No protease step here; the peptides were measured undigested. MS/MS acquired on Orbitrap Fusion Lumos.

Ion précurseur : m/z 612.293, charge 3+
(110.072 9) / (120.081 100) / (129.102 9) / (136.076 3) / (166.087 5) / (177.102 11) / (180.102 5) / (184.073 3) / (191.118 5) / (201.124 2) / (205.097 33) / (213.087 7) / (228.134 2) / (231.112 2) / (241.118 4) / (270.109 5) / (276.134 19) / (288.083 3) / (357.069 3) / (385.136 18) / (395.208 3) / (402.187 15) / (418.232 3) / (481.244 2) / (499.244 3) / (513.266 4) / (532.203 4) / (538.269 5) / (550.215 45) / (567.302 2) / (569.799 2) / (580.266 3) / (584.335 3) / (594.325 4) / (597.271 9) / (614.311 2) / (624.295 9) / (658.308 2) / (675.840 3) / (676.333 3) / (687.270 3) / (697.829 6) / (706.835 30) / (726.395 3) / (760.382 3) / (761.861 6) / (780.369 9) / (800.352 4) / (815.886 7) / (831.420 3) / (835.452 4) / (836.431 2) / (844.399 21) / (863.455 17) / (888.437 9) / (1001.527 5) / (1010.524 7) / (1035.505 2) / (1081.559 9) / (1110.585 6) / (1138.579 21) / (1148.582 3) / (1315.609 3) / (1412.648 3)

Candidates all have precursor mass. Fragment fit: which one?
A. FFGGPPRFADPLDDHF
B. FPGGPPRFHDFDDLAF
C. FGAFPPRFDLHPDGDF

Which one? C, FGAFPPRFDLHPDGDF. Matched b and y ion counts: 2 for A, 3 for B and 14 for C.

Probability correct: 99%
Ions assigned: 166.087: y1, 550.215: y5, 687.270: y6, 800.352: y7, 1315.609: y11, 658.308: y11(2+), 706.835: y12(2+), 780.369: y13(2+), 815.886: y14(2+), 844.399: y15(2+), 205.097: b2, 276.134: b3, 1035.505: b9, 1148.582: b10, 532.203: y5-H2O, 697.829: y12-H2O(2+), 177.102: a2, 213.087: internal-PD, 270.109: internal-PDG, 288.083: internal-DGD, 385.136: internal-PDGD, 726.395: internal-PPRFDL, 110.072: immonium H, 120.081: immonium F